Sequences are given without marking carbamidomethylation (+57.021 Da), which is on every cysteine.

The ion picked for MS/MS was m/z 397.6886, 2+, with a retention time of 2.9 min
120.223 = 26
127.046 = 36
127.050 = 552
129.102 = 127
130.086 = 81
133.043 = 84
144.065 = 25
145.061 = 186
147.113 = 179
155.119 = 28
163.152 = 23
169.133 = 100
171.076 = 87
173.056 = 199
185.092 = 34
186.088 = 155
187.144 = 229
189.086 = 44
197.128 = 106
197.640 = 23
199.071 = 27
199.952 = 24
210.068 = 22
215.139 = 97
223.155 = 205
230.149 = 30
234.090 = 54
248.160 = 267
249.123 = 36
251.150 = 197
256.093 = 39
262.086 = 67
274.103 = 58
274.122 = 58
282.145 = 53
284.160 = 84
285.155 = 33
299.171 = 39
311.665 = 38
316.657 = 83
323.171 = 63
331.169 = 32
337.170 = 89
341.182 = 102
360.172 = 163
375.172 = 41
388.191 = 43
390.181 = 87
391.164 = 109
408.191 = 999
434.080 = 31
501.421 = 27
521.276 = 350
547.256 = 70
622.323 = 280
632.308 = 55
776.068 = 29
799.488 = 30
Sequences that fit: {"GDTICTK": "firm"}
Mass error: -1.7 ppm | Bonds covered: 5 of 6 | Neutral mass: 793.363 Da
Peaks accounted for: [(129.102, "y1-H2O"), (130.086, "y1-NH3"), (133.043, "Imm-C(cam)"), (145.061, "a2"), (147.113, "y1"), (173.056, "b2"), (187.144, "int. TI-CO"), (197.128, "int. TI-H2O"), (215.139, "int. TI"), (230.149, "y2-H2O"), (234.090, "int. CT-CO"), (248.160, "y2"), (256.093, "b3-H2O"), (262.086, "int. CT"), (274.103, "b3"), (274.122, "int. IC"), (311.665, "y5²⁺"), (360.172, "y6-H2O²⁺"), (375.172, "int. TIC"), (390.181, "y3-H2O"), (391.164, "y3-NH3"), (408.191, "y3"), (521.276, "y4"), (622.323, "y5")]

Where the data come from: The digesting enzyme was trypsin. MS/MS acquired on Q Exactive.